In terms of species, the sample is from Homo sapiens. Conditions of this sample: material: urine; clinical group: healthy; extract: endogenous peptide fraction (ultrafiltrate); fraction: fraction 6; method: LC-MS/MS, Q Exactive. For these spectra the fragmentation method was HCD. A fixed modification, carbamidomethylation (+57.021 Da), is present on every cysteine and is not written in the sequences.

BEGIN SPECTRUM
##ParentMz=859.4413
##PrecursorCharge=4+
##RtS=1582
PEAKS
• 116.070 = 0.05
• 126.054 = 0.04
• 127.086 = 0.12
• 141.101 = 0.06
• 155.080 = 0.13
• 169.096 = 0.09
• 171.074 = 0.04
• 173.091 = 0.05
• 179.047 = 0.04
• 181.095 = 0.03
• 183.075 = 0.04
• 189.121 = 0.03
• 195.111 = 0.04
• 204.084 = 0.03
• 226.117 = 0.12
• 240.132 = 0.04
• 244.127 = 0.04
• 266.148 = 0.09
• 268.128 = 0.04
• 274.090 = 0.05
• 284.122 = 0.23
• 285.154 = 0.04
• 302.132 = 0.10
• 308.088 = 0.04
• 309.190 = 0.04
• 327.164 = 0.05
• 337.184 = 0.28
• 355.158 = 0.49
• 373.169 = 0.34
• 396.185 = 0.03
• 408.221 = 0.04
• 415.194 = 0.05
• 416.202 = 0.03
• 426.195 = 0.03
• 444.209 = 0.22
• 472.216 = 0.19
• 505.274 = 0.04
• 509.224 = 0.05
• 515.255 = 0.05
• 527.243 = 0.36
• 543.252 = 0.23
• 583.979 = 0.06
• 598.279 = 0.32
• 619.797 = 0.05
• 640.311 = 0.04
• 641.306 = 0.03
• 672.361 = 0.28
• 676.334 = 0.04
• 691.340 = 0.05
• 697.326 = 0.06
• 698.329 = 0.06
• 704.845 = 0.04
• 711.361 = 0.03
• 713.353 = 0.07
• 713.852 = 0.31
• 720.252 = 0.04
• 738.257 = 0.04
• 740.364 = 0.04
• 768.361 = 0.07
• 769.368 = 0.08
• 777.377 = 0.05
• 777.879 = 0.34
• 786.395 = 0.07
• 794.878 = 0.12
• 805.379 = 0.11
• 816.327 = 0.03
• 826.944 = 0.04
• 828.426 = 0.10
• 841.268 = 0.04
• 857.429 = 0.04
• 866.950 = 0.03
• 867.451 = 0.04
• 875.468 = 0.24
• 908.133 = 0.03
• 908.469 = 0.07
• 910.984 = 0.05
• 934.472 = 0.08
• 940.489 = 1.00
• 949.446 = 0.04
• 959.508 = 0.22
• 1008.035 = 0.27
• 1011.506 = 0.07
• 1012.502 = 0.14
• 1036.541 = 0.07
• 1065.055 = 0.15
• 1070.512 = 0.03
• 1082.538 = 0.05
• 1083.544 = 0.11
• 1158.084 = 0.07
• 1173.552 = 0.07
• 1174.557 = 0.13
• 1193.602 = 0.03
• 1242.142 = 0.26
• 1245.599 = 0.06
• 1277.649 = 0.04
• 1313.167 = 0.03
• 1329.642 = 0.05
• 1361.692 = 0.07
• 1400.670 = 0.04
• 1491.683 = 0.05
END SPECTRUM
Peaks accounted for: 826.944 [y14++]; 875.468 [y15++]; 583.979 [y15+++]; 910.984 [y16++]; 959.508 [y17++]; 1008.035 [y18++]; 672.361 [y18+++]; 1036.541 [y19++]; 1065.055 [y20++]; 1158.084 [y22++]; 1193.602 [y23++]; 1242.142 [y24++]; 828.426 [y24+++]; 1277.649 [y25++]; 1313.167 [y26++]; 1361.692 [y27++]; 908.133 [y27+++]; 940.489 [y28+++]; 302.132 [b3]; 373.169 [b4]; 444.209 [b5]; 866.950 [y15-NH3++]; 183.075 [b2-H2O]; 284.122 [b3-H2O]; 355.158 [b4-H2O]; 426.195 [b5-H2O]; 527.243 [b6-H2O]; 598.279 [b7-H2O]; 173.091 [a2]; 127.086 [int. GP-CO]; 141.101 [int. AP-CO]; 155.080 [int. GP]; 169.096 [int. AP]; 195.111 [int. PP]; 226.117 [int. PAG]; 240.132 [int. PAA]; 244.127 [int. ATA]; 266.148 [int. APP]; 337.184 [int. APPA]; 408.221 [int. PAAPA]; 505.274 [int. PPAAPA]; 867.451 [y15-NH3++ isotope]; 908.469 [y27+++ isotope]
ID: [Acetyl]-SATAATAPPAAPAGEGGPPAPPPNLTSNRRLQQTQ
Estimated confidence: 0.99
Theoretical neutral mass: 3433.7338 Da
Precursor error: +0.7 ppm
Bonds covered: 17 of 34
Source protein: Vesicle-associated membrane protein 2 (VAMP2, P63027)
Organism: Homo sapiens
Residues whose order the peaks leave open: S1-T3, T6-A7, G14-E15, P22-Q35